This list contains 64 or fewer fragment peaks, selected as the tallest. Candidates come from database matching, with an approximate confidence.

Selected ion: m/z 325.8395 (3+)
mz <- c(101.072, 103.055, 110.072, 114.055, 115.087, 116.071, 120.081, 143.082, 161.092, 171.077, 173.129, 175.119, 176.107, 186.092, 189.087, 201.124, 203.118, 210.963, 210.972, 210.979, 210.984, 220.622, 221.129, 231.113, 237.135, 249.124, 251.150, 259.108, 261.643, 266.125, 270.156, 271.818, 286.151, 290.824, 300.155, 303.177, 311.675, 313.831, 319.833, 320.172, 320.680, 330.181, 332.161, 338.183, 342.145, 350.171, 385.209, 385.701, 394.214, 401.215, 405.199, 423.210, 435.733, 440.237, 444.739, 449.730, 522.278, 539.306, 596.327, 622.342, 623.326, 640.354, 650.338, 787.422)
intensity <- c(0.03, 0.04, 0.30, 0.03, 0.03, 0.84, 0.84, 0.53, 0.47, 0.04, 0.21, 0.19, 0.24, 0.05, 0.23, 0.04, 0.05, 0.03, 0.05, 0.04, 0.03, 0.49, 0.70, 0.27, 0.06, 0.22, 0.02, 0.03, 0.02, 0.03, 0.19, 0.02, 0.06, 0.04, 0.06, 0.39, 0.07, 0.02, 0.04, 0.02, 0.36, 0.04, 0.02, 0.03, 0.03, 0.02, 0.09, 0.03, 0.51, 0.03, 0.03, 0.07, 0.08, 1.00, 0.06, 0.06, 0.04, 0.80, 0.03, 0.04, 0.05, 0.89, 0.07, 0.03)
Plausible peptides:
* STFTVHQR | almost certain
PTMs: none | Formula: C42H66N14O13 | Mass error: +3.4 ppm | Bonds covered: 7 of 7 | Protein match: Zinc finger protein 182 (ZNF182, P17025) | Position in protein: 583-590 | Observed mass: 974.497 Da | Residues the ladder does not order: none
Identified fragments: 175.12 = y1, 303.18 = y2, 440.24 = y3, 220.62 = y3^2, 539.31 = y4, 270.16 = y4^2, 640.35 = y5, 320.68 = y5^2, 787.42 = y6, 394.21 = y6^2, 444.74 = y7^2, 189.09 = b2, 286.15 = y2-NH3, 423.21 = y3-NH3, 522.28 = y4-NH3, 261.64 = y4-NH3^2, 622.34 = y5-H2O, 623.33 = y5-NH3, 311.68 = y5-H2O^2, 385.21 = y6-H2O^2, 385.70 = y6-NH3^2, 435.73 = y7-H2O^2, 171.08 = b2-H2O, 161.09 = a2, 319.83 = p-H2O^3, 173.13 = int(TV-CO), 201.12 = int(TV), 221.13 = int(TF-CO), 231.11 = int(TF-H2O), 237.14 = int(VH), 249.12 = int(TF), 266.13 = int(HQ), 320.17 = int(TVH-H2O), 332.16 = int(TFT-H2O), 338.18 = int(TVH), 350.17 = int(TFT), 101.07 = Q immonium, 110.07 = H immonium, 120.08 = F immonium

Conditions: Sample origin: Homo sapiens. Conditions of this sample: strain: U2OS; material: cells; method: Q Exactive HF; fraction: F4. Protease: trypsin. Note that fragmentation was by HCD.